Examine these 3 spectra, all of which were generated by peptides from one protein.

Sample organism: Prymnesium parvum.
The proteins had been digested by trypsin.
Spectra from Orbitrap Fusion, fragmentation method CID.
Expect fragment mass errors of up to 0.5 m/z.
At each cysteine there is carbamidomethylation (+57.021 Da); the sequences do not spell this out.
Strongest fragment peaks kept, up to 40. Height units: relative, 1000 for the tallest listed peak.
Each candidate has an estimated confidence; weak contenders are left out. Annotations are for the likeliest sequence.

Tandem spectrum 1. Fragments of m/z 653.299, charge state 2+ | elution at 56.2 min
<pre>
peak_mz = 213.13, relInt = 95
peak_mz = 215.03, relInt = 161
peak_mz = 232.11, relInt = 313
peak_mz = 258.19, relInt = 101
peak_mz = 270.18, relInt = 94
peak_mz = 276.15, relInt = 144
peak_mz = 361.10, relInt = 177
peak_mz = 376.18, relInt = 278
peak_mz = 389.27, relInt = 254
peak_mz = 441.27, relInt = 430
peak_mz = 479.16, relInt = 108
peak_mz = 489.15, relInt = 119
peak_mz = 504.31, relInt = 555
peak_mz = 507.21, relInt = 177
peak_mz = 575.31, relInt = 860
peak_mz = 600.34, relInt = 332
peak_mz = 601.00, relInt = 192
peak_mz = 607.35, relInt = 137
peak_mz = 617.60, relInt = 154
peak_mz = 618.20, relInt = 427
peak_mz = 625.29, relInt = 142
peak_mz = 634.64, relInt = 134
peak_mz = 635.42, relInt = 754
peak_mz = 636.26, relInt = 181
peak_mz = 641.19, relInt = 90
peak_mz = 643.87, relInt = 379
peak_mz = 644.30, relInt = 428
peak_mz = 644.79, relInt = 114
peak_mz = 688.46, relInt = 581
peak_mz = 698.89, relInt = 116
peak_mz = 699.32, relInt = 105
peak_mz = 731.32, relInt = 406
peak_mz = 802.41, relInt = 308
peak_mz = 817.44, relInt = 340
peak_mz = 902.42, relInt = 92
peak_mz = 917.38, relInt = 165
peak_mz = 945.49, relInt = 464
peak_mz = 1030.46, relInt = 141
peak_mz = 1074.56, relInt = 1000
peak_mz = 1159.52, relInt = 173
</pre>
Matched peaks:
276.15  y(2)
389.27  y(3)
504.31  y(4)
575.31  y(5)
688.46  y(6)
817.44  y(7)
945.49  y(8)
1074.56  y(9)
232.11  b(2)
361.10  b(3)
489.15  b(4)
618.20  b(5)
731.32  b(6)
802.41  b(7)
917.38  b(8)
1030.46  b(9)
1159.52  b(10)
258.19  y(2)-H2O
215.03  b(2)-NH3
644.30  precursor-H2O++
Proposed peptide: ACEQEIADLEK (99%)

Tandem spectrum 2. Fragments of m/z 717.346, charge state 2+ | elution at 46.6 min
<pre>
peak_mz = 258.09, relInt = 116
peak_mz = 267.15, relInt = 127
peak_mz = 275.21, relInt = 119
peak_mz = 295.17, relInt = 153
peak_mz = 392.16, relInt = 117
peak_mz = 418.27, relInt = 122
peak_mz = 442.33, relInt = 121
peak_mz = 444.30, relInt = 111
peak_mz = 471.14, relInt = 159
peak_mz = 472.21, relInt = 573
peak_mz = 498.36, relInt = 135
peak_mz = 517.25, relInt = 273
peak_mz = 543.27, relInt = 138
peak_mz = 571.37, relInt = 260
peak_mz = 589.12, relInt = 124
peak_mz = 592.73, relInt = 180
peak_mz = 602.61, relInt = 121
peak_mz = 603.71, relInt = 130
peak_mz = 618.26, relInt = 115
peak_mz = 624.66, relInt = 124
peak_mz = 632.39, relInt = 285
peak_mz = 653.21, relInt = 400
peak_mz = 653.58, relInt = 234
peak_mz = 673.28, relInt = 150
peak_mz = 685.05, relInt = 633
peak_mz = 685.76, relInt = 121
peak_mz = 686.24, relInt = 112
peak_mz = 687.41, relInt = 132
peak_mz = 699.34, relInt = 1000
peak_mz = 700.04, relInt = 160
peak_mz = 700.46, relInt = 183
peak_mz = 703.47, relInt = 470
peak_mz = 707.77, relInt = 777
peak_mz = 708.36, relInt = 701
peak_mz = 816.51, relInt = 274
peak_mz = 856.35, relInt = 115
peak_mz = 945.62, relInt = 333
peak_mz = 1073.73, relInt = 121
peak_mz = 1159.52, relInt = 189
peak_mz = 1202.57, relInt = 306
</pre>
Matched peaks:
275.21  y(2)
517.25  y(4)
632.39  y(5)
703.47  y(6)
816.51  y(7)
945.62  y(8)
1073.73  y(9)
1202.57  y(10)
618.26  b(5)
1159.52  b(10)
471.14  b(4)-H2O
472.21  b(4)-NH3
708.36  precursor-H2O++
Proposed peptide: ACEQEIADLEKK (99%)

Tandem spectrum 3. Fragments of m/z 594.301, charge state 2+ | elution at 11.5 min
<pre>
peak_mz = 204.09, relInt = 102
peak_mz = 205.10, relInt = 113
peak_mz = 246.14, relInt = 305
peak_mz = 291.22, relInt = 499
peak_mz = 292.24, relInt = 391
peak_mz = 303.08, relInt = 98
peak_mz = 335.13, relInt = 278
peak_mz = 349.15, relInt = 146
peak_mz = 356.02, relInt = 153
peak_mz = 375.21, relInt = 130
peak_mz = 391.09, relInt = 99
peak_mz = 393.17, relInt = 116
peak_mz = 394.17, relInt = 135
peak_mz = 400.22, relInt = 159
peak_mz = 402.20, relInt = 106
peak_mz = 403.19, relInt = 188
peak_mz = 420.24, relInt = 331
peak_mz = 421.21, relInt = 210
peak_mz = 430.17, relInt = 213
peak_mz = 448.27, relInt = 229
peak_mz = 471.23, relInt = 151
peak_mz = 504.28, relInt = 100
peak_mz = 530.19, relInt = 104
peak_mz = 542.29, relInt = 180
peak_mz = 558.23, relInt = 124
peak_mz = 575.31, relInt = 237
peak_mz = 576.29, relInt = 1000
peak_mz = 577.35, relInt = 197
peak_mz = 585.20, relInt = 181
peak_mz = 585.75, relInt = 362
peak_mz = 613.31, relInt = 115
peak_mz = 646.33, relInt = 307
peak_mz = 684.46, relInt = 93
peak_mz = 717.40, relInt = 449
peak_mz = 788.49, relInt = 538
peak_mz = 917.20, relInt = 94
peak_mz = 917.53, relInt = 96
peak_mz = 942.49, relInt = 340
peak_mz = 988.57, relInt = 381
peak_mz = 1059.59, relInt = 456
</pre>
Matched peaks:
246.14  y(2)
375.21  y(3)
504.28  y(4)
575.31  y(5)
646.33  y(6)
717.40  y(7)
788.49  y(8)
917.53  y(9)
988.57  y(10)
1059.59  y(11)
530.19  y(11)++
400.22  b(4)
471.23  b(5)
542.29  b(6)
613.31  b(7)
684.46  b(8)
942.49  b(10)
558.23  y(5)-NH3
585.75  precursor-H2O++
Proposed peptide: KAAEAAAAEEAR (99%)

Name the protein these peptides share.
serine--tRNA ligase (AB1Y20_003717, A0AB34J7L4).

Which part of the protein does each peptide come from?
ACEQEIADLEK (83-93), ACEQEIADLEKK (83-94), KAAEAAAAEEAR (538-549).

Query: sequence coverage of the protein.
24 of 593 residues covered (4%).